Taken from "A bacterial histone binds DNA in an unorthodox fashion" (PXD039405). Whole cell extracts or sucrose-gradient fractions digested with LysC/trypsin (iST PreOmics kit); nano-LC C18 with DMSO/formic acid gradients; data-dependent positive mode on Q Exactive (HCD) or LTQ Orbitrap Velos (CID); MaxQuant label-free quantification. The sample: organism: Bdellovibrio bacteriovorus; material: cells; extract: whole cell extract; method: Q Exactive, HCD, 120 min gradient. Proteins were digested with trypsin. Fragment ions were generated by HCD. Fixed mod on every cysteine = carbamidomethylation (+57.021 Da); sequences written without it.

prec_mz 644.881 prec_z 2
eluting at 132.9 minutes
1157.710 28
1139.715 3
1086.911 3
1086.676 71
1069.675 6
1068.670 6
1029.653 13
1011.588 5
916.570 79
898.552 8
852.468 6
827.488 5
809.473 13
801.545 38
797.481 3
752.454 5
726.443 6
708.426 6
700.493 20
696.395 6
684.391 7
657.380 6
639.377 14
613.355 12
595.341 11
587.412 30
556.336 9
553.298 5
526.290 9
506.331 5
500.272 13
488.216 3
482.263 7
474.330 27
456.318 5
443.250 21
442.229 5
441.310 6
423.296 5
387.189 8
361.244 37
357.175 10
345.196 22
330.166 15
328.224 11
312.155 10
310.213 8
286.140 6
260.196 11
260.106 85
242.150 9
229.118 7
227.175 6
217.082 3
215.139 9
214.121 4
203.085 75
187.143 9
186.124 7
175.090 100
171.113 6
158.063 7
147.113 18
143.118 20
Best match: MAGLDTLLLTIK
Conf.: 99%
Modifications: none; Theoretical neutral mass: 1287.7472 Da; Explained intensity: 80%; Cleavages seen: 11 of 11; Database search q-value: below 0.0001; Organism: Bdellovibrio bacteriovorus; Precursor neutral mass: 1287.747 Da; Residues whose order the peaks leave open: none
Fragment ions:
1157.710 28 "y11"
1139.715 3 "unknown"
1086.911 3 "unknown"
1086.676 71 "y10"
1069.675 6 "y10-H2O 13C"
1068.670 6 "y10-H2O"
1029.653 13 "y9"
1011.588 5 "unknown"
916.570 79 "y8"
898.552 8 "y8-H2O"
852.468 6 "unknown"
827.488 5 "unknown"
809.473 13 "unknown"
801.545 38 "y7"
797.481 3 "unknown"
752.454 5 "unknown"
726.443 6 "unknown"
708.426 6 "unknown"
700.493 20 "y6"
696.395 6 "unknown"
684.391 7 "unknown"
657.380 6 "unknown"
639.377 14 "unknown"
613.355 12 "unknown"
595.341 11 "unknown"
587.412 30 "y5"
556.336 9 "unknown"
553.298 5 "unknown"
526.290 9 "unknown"
506.331 5 "y9-H2O 2+"
500.272 13 "unknown"
488.216 3 "b5"
482.263 7 "unknown"
474.330 27 "y4"
456.318 5 "y4-H2O"
443.250 21 "int(LDTL)"
442.229 5 "unknown"
441.310 6 "int(TLLL)"
423.296 5 "unknown"
387.189 8 "int(GLDT)"
361.244 37 "y3"
357.175 10 "int(AGLD)"
345.196 22 "unknown"
330.166 15 "int(LDT)"
328.224 11 "int(TLL)"
312.155 10 "int(LDT-H2O)"
310.213 8 "int(TLL-H2O)"
286.140 6 "int(GLD)"
260.196 11 "y2"
260.106 85 "b3"
242.150 9 "int(AGL)"
229.118 7 "int(LD)"
227.175 6 "int(LL)"
217.082 3 "int(DT)"
215.139 9 "int(TL)"
214.121 4 "unknown"
203.085 75 "b2"
187.143 9 "int(TL-CO)"
186.124 7 "unknown"
175.090 100 "a2"
171.113 6 "int(GL)"
158.063 7 "unknown"
147.113 18 "y1"
143.118 20 "int(GL-CO)"